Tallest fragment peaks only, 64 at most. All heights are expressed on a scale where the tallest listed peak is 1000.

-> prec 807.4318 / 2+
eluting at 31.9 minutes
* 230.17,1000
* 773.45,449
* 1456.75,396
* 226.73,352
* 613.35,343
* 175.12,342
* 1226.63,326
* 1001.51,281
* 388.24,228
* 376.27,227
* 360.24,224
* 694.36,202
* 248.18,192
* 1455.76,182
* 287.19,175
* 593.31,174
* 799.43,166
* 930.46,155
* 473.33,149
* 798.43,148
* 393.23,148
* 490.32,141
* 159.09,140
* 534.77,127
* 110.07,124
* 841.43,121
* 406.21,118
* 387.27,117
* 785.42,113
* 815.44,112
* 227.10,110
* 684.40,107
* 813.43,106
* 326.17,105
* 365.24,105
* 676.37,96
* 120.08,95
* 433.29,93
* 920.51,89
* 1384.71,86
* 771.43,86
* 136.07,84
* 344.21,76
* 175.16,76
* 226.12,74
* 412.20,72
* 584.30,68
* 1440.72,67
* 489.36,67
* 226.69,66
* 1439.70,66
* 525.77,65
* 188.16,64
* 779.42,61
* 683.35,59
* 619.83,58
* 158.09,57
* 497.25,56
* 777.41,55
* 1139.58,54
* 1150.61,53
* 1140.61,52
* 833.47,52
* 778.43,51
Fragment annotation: [(158.09, "y1-17"), (159.09, "W immonium"), (175.12, "y1"), (230.17, "whole tag"), (287.19, "b1"), (326.17, "int. PEV"), (360.24, "a2"), (387.27, "y3"), (388.24, "b2"), (412.20, "int. PQW"), (613.35, "b4"), (684.40, "y6"), (771.43, "a5"), (798.43, "parent-18^2"), (799.43, "b5"), (815.44, "y7"), (930.46, "b6"), (1001.51, "b7"), (1226.63, "y10")]
Rank 1: [TMT6plex]-GTPQWMAPEVLR
Reliability: 0.99
Modified residues: a TMT 6/10/11-plex tag on the N-terminus; Formula: C70[13C]4H117N18[15N]O19S; Calculated mass: 1612.8598 Da; Share of listed intensity explained: 44%; Precursor neutral mass: 1612.849 Da; Stretches of unproven order: P3-Q4, P8-E9, V10-L11

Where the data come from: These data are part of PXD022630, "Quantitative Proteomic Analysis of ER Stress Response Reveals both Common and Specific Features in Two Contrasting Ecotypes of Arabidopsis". The specimen is from Arabidopsis thaliana. Peptides were produced with trypsin as the protease. Tandem mass spectra were obtained on Q Exactive by means of HCD fragmentation.